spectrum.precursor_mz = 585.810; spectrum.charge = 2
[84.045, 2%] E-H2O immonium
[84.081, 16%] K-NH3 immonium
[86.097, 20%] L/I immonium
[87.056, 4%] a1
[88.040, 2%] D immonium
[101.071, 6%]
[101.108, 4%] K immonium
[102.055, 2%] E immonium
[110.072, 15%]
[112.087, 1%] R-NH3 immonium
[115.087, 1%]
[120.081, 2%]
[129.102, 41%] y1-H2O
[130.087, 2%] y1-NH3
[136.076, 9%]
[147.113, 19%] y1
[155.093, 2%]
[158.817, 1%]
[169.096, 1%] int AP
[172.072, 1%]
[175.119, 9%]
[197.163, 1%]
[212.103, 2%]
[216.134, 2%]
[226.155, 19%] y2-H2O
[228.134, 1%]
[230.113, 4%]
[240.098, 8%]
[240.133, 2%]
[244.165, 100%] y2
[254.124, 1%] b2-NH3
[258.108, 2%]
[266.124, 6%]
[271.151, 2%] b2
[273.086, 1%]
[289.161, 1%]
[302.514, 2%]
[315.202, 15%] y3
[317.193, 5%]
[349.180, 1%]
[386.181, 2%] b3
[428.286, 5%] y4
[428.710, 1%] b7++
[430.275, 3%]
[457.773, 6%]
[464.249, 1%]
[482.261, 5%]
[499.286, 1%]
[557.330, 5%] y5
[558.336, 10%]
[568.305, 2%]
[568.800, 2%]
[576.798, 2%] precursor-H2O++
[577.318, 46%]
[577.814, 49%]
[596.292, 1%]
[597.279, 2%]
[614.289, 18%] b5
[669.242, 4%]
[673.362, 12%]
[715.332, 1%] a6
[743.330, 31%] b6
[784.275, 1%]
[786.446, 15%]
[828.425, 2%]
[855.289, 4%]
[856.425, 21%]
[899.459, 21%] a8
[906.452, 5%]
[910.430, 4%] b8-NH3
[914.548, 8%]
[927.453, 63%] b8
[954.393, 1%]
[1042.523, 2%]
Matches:
1. NRDIDEIAPK [99%]
Calculated mass: 1169.6041 Da | Backbone bonds with an ion: 7 of 9 | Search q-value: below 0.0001 | Observed mass: 1169.605 Da | Residues the ladder does not order: N1-R2, I4-D5

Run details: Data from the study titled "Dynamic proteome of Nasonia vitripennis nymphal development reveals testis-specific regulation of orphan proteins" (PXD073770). The sample derives from Nasonia vitripennis. Digest: trypsin. For these measurements the instrument was Q Exactive HF.